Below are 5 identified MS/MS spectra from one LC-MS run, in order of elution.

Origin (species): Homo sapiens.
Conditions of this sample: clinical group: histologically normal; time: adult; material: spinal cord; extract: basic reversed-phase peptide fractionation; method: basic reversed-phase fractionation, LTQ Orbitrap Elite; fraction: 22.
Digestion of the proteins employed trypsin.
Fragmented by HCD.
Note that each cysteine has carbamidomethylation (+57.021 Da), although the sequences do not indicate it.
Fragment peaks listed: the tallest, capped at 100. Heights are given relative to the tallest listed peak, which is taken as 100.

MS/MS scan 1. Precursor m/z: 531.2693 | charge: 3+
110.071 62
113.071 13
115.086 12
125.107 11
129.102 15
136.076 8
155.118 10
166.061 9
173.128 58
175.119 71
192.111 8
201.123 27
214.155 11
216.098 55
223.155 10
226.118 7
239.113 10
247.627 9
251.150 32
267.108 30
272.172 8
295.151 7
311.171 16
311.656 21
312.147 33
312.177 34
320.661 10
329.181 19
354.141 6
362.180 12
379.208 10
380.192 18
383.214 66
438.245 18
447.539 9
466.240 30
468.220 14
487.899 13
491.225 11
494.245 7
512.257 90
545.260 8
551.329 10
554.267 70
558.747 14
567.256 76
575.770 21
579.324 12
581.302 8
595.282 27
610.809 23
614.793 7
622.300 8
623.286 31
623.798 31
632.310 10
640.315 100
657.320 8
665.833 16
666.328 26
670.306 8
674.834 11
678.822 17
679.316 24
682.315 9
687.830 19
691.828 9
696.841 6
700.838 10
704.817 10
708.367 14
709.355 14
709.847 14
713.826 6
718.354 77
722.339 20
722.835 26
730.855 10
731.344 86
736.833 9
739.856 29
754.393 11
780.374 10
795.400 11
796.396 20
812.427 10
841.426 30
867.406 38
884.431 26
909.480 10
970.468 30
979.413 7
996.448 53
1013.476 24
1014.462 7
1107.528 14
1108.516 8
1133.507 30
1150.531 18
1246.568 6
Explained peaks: y1 +R 175.119; y2 +H 312.177; y3 +A 383.214; y3(2+) 192.111; y4 +E 512.257; y5 +Q 640.315; y5(2+) 320.661; y7 +SR[Deamidated] 884.431; y8 +E 1013.476; y9 +H 1150.531; y9(2+) 575.770; y10(2+) +L 632.310; y12(2+) +SQ 739.856; b2 +LS 201.123; b3 +Q 329.181; b5 +LH 579.324; b6 +E 708.367; b7 +S 795.400; y2-17 295.151; y4-18 494.245; y4-18(2+) 247.627; y5-18 622.300; y5-17 623.286; y5-18(2+) 311.656; y5-17(2+) 312.147; y6-17 780.374; y7-17 867.406; y8-17 996.448; y9-17 1133.507; y9-17(2+) 567.256; y10-17(2+) 623.798; y11-17(2+) 687.830; y12-18(2+) 730.855; y12-17(2+) 731.344; b3-18 311.171; a2 173.128; a5 551.329; parent(2+) 796.396; int SQ 216.098; int LH-28 223.155; int HE-28 239.113; int LH 251.150; int HE 267.108; int HES 354.141; int LHE-18 362.180; int QLH 379.208; int LHE 380.192; int SQLH 466.240; imm H 110.071
Putative peptide: LSQLHESR[Deamidated]QEAHR [high]
Theoretical neutral mass: 1590.7863 Da
Intensity explained: 65%
Protein match: Epidermal growth factor receptor substrate 15-like 1 (EPS15L1, Q9UBC2)
Position in protein: 547-559
Protein's organism: Homo sapiens
Neutral mass: 1590.786 Da

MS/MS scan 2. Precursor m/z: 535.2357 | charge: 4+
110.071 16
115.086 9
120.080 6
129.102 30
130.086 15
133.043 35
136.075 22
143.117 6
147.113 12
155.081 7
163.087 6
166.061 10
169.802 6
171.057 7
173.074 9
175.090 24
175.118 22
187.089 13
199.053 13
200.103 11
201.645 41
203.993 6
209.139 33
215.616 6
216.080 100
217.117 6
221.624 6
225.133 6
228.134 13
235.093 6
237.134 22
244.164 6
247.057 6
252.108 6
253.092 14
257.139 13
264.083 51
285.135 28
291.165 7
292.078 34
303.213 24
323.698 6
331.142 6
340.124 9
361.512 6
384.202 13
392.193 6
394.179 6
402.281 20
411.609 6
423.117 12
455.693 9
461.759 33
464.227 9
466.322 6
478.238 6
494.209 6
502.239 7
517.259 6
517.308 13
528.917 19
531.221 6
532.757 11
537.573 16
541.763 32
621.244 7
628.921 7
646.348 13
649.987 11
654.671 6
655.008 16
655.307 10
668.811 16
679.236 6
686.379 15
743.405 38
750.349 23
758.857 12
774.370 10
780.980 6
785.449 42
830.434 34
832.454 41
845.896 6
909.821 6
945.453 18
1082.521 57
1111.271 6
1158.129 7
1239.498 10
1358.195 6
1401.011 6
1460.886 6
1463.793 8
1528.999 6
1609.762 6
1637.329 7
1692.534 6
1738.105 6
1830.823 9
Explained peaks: y1 +R 175.118; y2 +K 303.213; y3 +V 402.281; y3(2+) 201.645; y4 +D 517.308; y5 +E 646.348; y6 +P 743.405; y7 +S 830.434; y8 +D 945.453; y9 +H 1082.521; y9(2+) 541.763; y9(3+) 361.512; y12(2+) +YN[Deamidated]R 758.857; b2 +CM 292.078; b3 +M 423.117; y8-18(2+) 464.227; y9-18(2+) 532.757; y11-17(2+) 668.811; y12-17(2+) 750.349; a1 133.043; a2 264.083; int MAQ 331.142; int HDS 340.124; imm H 110.071; imm Y 136.075
Putative peptide: CMMAQYN[Deamidated]RHDSPEDVKR [fairly high] or CMMAQ[Deamidated]YNRHDSPEDVKR [very low]
Theoretical neutral mass: 2136.9139 Da
Intensity explained: 39%
Protein match: Stress-induced-phosphoprotein 1 (STIP1, P31948)
Position in protein: 471-487
Protein's organism: Homo sapiens
Neutral mass: 2136.914 Da

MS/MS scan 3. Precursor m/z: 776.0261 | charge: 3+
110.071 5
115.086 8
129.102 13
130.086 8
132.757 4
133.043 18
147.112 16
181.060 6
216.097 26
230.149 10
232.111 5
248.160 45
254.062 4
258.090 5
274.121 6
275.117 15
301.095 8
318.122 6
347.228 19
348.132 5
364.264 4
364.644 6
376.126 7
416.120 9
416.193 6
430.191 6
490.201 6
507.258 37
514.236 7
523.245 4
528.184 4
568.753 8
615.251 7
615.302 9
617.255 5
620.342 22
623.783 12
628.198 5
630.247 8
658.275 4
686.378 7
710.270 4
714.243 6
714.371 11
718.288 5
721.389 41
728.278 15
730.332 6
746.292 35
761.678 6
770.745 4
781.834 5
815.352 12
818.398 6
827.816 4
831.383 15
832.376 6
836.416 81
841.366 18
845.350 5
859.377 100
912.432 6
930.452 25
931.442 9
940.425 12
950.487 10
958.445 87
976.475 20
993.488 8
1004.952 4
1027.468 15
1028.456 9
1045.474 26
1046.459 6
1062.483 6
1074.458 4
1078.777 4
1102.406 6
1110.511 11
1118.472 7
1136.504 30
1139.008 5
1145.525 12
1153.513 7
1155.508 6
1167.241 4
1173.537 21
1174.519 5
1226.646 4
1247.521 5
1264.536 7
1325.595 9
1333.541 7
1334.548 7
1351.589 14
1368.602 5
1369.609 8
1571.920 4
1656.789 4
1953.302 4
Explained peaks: y1 +K 147.112; y2 +T 248.160; y3 +V 347.228; y4 +C 507.258; y5 +L 620.342; y6 +T 721.389; y7 +D 836.416; b6 746.292; b7 +L 859.377; b7(2+) 430.191; b8 +V 958.445; b9 +S 1045.474; b9(2+) 523.245; b10 +Q 1173.537; y1-18 129.102; y1-17 130.086; y2-18 230.149; y7-18 818.398; y8-17 976.475; y9-17 1136.504; y9-17(2+) 568.753; y11-17 1351.589; b6-18 728.278; b6-18(2+) 364.644; b7-18 841.366; b9-18 1027.468; b9-17 1028.456; b9-18(2+) 514.236; b11-18(2+) 658.275; b14-17(2+) 845.350; a7 831.383; a8 930.452; int SQ 216.097; int LC 274.121; int CR[Deamidated] 318.122; int SQC 376.126; imm C(cam) 133.043
Putative peptide: EDDRETLVSQCR[Deamidated]DTLCVTK [high]
Theoretical neutral mass: 2325.0577 Da
Intensity explained: 67%
Protein match: Anillin (ANLN, Q9NQW6)
Position in protein: 1066-1084
Protein's organism: Homo sapiens
Neutral mass: 2325.056 Da

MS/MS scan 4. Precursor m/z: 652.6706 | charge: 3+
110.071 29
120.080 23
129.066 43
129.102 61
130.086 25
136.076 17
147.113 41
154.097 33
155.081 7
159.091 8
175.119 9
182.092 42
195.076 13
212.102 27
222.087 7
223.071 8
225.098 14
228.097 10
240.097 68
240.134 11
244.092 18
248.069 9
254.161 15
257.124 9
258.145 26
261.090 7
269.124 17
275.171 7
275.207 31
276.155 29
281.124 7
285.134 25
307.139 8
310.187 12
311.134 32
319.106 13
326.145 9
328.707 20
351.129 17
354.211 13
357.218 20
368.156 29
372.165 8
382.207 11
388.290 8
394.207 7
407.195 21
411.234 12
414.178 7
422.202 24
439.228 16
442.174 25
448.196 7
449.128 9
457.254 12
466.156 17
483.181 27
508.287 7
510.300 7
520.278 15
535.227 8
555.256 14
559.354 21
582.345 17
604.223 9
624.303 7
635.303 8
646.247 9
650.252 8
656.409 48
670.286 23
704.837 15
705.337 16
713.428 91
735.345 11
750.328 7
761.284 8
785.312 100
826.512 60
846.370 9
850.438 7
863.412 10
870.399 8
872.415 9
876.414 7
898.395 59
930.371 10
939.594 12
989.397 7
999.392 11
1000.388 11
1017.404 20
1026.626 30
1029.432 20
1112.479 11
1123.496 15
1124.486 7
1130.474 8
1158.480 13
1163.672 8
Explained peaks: y1 +K 147.113; y2 +K 275.207; y3 +I 388.290; y5 +GN 559.354; y6 +P 656.409; y6(2+) 328.707; y7 +G 713.428; y7(2+) 357.218; y8 +L 826.512; y9 +I 939.594; y10 +S 1026.626; y11(2+) +H 582.345; b2 +[Gln->pyro-Glu]-QQ 240.097; b3 +Q 368.156; b4 +D 483.181; b5 +Y 646.247; b7 +FH 930.371; b8 +S 1017.404; y1-18 129.102; y1-17 130.086; y15-17(2+) 850.438; b2-18 222.087; b2-17 223.071; b3-17 351.129; b4-17 466.156; b8-18 999.392; b9-18 1112.479; a2 212.102; int GP 155.081; int HS 225.098; int QD 244.092; int QQ 257.124; int PGN 269.124; int FH 285.134; int GPGN 326.145; int FHS 372.165; int PGNI 382.207; int YFH 448.196; int PGNIK 510.300; int YFHS 535.227; imm H 110.071; imm F 120.080; imm Y 136.076; b8-18 isotope 1000.388
Putative peptide: [Gln->pyro-Glu]-QQQDYFHSILGPGNIKK [high]
Theoretical neutral mass: 1954.9901 Da
Intensity explained: 52%
Protein match: Ubiquitin carboxyl-terminal hydrolase 8 (USP8, P40818)
Position in protein: 81-97
Protein's organism: Homo sapiens
Neutral mass: 1954.990 Da

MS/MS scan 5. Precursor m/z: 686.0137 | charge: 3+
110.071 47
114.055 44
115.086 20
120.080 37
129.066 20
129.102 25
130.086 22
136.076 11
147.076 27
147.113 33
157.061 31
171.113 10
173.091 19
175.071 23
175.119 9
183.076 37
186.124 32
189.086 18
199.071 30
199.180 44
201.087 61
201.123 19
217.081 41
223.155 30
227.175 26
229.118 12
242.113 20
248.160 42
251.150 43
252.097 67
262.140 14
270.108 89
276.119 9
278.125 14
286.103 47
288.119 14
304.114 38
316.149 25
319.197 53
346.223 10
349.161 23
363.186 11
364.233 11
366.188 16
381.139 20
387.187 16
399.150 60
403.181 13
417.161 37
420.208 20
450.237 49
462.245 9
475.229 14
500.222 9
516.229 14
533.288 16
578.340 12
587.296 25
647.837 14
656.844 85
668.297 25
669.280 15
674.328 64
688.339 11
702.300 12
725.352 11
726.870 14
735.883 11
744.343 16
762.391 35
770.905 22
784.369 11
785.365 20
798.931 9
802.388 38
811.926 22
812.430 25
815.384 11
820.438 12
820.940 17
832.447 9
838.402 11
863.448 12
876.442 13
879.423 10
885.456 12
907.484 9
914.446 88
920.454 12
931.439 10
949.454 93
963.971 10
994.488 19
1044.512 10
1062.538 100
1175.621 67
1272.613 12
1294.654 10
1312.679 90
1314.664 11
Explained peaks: y1 +K 147.113; y2 +T 248.160; y3 +A 319.197; y4 +M 450.237; y5 +H 587.296; y6 +S 674.328; y7 +Q 802.388; y8 +F 949.454; y8(2+) 475.229; y9 +L 1062.538; y10 +L 1175.621; y11 +H 1312.679; y11(2+) 656.844; y1-18 129.102; y1-17 130.086; y7-18 784.369; y7-17 785.365; y8-18 931.439; y11-18(2+) 647.837; b13-17(2+) 726.870; int SSE-18 286.103; int SSE 304.114; int SEV 316.149; int HLL 364.233; int SEVA 387.187; int SSEV 403.181; int FQSH 500.222; imm H 110.071; imm F 120.080
Putative peptide: [Carbamyl]-ASSEVARHLLFQSHMATK [fairly high]
Theoretical neutral mass: 2055.0320 Da
Intensity explained: 41%
Protein match: Septin-10 (SEPTIN10, Q9P0V9)
Position in protein: 2-19
Protein's organism: Homo sapiens
Neutral mass: 2055.019 Da